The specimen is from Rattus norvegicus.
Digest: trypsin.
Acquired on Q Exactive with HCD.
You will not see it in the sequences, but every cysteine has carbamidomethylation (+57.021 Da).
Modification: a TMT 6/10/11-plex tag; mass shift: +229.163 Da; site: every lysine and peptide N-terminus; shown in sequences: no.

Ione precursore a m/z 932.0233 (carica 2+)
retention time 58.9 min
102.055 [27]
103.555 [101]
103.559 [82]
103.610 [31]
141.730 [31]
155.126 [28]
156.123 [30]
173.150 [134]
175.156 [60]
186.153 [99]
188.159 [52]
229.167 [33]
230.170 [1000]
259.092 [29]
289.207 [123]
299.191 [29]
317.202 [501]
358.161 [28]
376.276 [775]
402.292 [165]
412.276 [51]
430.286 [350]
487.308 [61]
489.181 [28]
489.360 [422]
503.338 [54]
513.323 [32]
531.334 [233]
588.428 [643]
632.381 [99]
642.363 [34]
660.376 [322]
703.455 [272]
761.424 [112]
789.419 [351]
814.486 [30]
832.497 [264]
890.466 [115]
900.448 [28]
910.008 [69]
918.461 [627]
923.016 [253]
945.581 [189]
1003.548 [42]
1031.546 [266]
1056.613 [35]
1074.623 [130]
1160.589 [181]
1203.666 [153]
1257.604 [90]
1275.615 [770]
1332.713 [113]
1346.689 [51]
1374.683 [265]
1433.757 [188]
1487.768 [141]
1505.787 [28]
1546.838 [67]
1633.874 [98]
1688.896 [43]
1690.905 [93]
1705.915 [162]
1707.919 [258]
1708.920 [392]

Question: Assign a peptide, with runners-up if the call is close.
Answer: SLTEEEIEDVLK
Est. probability: 0.99

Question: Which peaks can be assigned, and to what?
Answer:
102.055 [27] [Imm-E]
103.555 [101] [?]
103.559 [82] [?]
103.610 [31] [?]
141.730 [31] [?]
155.126 [28] [?]
156.123 [30] [?]
173.150 [134] [?]
175.156 [60] [?]
186.153 [99] [?]
188.159 [52] [?]
229.167 [33] [?]
230.170 [1000] [intact tag]
259.092 [29] [int EE]
289.207 [123] [a1]
299.191 [29] [?]
317.202 [501] [b1]
358.161 [28] [int IED]
376.276 [775] [y1]
402.292 [165] [a2]
412.276 [51] [b2-H2O]
430.286 [350] [b2]
487.308 [61] [?]
489.181 [28] [int TEEE]
489.360 [422] [y2]
503.338 [54] [a3]
513.323 [32] [b3-H2O]
531.334 [233] [b3]
588.428 [643] [y3]
632.381 [99] [a4]
642.363 [34] [b4-H2O]
660.376 [322] [b4]
703.455 [272] [y4]
761.424 [112] [a5]
789.419 [351] [b5]
814.486 [30] [y5-H2O]
832.497 [264] [y5]
890.466 [115] [a6]
900.448 [28] [b6-H2O]
910.008 [69] [?]
918.461 [627] [b6]
923.016 [253] [precursor-H2O 2+]
945.581 [189] [y6]
1003.548 [42] [a7]
1031.546 [266] [b7]
1056.613 [35] [y7-H2O]
1074.623 [130] [y7]
1160.589 [181] [b8]
1203.666 [153] [y8]
1257.604 [90] [b9-H2O]
1275.615 [770] [b9]
1332.713 [113] [y9]
1346.689 [51] [a10]
1374.683 [265] [b10]
1433.757 [188] [y10]
1487.768 [141] [b11]
1505.787 [28] [?]
1546.838 [67] [y11]
1633.874 [98] [?]
1688.896 [43] [?]
1690.905 [93] [?]
1705.915 [162] [?]
1707.919 [258] [?]
1708.920 [392] [?]